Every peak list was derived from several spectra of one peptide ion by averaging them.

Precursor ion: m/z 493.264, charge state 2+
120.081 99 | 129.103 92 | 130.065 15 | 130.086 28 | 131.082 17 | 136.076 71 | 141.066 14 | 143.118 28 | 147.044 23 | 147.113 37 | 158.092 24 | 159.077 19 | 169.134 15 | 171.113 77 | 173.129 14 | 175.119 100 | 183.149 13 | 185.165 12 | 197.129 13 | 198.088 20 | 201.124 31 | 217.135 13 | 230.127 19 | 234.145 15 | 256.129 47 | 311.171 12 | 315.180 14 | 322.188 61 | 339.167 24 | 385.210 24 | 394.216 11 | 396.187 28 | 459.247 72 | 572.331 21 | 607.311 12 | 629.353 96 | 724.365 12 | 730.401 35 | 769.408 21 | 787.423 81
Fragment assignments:
m/z 120.081: imm F
m/z 131.082: internal GT-CO
m/z 141.066: internal GT-H2O
m/z 158.092: y1-NH3
m/z 159.077: internal GT
m/z 171.113: a2
m/z 175.119: y1
m/z 256.129: b3
m/z 315.180: y5++
m/z 322.188: y2
m/z 339.167: b4-H2O
m/z 385.210: y7-H2O++
m/z 394.216: y7++
m/z 396.187: b5-H2O
m/z 459.247: y3
m/z 572.331: y4
m/z 629.353: y5
m/z 730.401: y6
m/z 769.408: y7-H2O
m/z 787.423: y7
Interpretation: [Formyl]-GIGTGLHFR, confident, 99%
PTMs: formylation on the N-terminus
Elemental formula: C44H68N14O12
Calculated monoisotopic mass: 984.5141 Da
Intensity explained: 64%
Protein match: UDP-4-amino-4-deoxy-L-arabinose--oxoglutarate aminotransferase (arnB, P77690)
Taxon: Escherichia coli
Order taken from the database: G1-I2

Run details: The sample material stems from Escherichia coli. Fragmentation method: HCD.